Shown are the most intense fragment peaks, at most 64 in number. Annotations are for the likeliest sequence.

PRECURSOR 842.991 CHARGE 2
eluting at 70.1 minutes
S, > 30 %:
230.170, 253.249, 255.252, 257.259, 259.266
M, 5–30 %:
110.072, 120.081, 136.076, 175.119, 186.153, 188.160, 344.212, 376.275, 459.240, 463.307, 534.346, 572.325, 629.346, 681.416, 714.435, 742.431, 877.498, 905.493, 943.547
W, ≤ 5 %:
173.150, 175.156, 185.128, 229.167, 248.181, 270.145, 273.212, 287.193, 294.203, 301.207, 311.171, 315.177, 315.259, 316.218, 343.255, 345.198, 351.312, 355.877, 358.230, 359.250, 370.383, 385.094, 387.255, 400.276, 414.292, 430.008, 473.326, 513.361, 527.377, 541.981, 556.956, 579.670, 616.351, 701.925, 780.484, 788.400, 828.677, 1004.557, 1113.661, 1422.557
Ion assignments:
F immonium: 120.081
Y immonium: 136.076
intact tag: 230.170
a1: 316.218
b1: 344.212
y1-NH3: 359.250
y1: 376.275
b2: 459.240
y2: 463.307
y3: 534.346
b3: 572.325
b4: 629.346
y4: 681.416
a5: 714.435
b5: 742.431
y5: 780.484
a6: 877.498
b6: 905.493
y6: 943.547
b7: 1004.557
y8: 1113.661
Best hit: [TMT6plex]-NDLGLYVFASK[TMT6plex]
Estimated probability: 0.99
Not ruled out: n/a
Molecular formula: C73[13C]8H127N15[15N]2O21; Share of listed intensity explained: 37%; Residues whose order the peaks leave open: none

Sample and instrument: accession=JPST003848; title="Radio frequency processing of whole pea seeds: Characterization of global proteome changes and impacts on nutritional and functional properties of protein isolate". Sample from Lathyrus oleraceus subsp. oleraceus. Recorded for this sample: material: seed protein isolate. The protease used was trypsin. The mass spectrometer used for acquisition was Q Exactive.